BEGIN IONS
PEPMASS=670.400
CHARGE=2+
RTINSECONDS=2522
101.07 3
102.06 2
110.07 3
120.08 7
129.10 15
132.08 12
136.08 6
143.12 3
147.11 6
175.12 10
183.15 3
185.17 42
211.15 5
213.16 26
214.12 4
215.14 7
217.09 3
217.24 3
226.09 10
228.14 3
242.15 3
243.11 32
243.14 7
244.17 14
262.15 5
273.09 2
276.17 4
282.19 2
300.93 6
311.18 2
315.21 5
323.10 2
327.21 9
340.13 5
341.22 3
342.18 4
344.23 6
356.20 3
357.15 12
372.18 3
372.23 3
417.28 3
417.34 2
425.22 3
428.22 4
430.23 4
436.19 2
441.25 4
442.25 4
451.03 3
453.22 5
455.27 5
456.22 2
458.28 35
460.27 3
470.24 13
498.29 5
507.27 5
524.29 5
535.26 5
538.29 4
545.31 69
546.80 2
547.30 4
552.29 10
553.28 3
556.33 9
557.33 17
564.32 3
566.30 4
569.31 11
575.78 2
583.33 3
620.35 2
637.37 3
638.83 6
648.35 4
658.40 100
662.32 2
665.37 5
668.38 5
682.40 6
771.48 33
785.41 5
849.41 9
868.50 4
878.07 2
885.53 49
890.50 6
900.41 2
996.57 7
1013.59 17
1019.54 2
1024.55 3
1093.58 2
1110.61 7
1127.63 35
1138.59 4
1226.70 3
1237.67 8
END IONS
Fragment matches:
| m/z | ion |
|---|---|
| 175.12 | y1 +R |
| 262.15 | y2 +S |
| 458.28 | y4 +PV |
| 545.31 | y5 +S |
| 658.40 | y6 +I |
| 771.48 | y7 +I |
| 885.53 | y8 +N |
| 1013.59 | y9 +Q |
| 1127.63 | y10 +N |
| 564.32 | y10++ |
| 1226.70 | y11 +V |
| 213.16 | b2 +IV |
| 327.21 | b3 +N |
| 455.27 | b4 +Q |
| 569.31 | b5 +N |
| 682.40 | b6 +I |
| 441.25 | y4-NH3 |
| 868.50 | y8-NH3 |
| 996.57 | y9-NH3 |
| 498.29 | y9-H2O++ |
| 1110.61 | y10-NH3 |
| 552.29 | b5-NH3 |
| 665.37 | b6-NH3 |
| 185.17 | a2 |
| 214.12 | VN internal |
| 228.14 | NI internal |
| 243.11 | NQ internal |
| 341.22 | NII internal |
| 342.18 | VNQ internal |
| 356.20 | QNI internal |
| 456.22 | VNQN internal |
| 470.24 | NQNI internal |
| 101.07 | imm Q |
Best hit: IVNQNIISPVSR
Estimated confidence: very strong
Other possibilities: nothing close
Monoisotopic mass: 1338.7619 Da | Matched intensity: 64% | Bonds covered: 10 of 11 | Source protein: Cytochrome B (KIJ07_03215, A0ABS7V287) | Protein positions: 466-477 | Precursor neutral mass: 1338.785 Da | Order taken from the database: P9-V10

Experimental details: Sample conditions: material: bacterial cells; medium: meat simulation medium; time: exponential growth phase. The proteins underwent trypsin digestion. Which instrument and fragmentation? Q Exactive HF-X and HCD.